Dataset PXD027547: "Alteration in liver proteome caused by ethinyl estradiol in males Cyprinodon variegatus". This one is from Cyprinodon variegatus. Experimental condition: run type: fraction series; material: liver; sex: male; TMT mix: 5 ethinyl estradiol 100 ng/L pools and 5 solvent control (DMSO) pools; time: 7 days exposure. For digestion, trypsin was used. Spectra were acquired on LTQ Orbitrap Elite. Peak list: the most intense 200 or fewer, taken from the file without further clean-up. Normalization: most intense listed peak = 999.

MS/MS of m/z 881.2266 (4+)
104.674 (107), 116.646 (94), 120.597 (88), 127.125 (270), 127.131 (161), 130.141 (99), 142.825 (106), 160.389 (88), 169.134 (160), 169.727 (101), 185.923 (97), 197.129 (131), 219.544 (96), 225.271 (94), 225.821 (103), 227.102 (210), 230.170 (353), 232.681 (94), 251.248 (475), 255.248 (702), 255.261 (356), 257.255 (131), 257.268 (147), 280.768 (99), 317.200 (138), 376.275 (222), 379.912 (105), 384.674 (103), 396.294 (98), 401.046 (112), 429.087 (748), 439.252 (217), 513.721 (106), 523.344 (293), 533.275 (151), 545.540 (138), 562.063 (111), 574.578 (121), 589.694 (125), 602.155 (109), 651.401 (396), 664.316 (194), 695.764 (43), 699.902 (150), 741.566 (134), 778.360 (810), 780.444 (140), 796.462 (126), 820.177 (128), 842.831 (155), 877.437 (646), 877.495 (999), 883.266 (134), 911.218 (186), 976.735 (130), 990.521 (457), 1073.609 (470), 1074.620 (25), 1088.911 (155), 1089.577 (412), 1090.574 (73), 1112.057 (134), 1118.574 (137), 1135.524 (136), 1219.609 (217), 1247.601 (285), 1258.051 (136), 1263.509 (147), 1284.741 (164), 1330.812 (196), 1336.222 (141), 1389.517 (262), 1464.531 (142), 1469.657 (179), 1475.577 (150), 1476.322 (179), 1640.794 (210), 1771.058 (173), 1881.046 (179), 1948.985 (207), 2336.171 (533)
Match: (tmt)-SSEMNVLVPNK(tmt)DGEFTEIPVPEQFK(tmt)
Conf.: 99%
Modified residues: a TMT 6/10/11-plex tag on the N-terminus, a TMT 6/10/11-plex tag on K11 and a TMT 6/10/11-plex tag on K25 | Elemental formula: C150[13C]12H256N33[15N]3O48S | Mass error: +1.2 ppm | Intensity explained: 42% | Cleavages seen: 14 of 24 | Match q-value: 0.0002 | Protein match: Adenylyl cyclase-associated protein (A0A3Q2D8C3) | Residues: 435-459 | Species: Cyprinodon variegatus | Order taken from the database: S2-E3, P9-E17, P19-V20
Ions assigned: 376.275 y1, 523.344 y2, 651.401 y3, 780.444 y4, 877.495 y5, 439.252 y5++, 1073.609 y7, 317.200 b1, 533.275 b3, 664.316 b4, 778.360 b5, 877.437 b6, 990.521 b7, 1089.577 b8, 2336.171 b17, 699.902 y10-H2O++, 230.170 tag ion, 127.125 reporter ion, 127.131 reporter ion, 130.141 reporter ion, 1074.620 y7 iso1, 1090.574 b8 iso1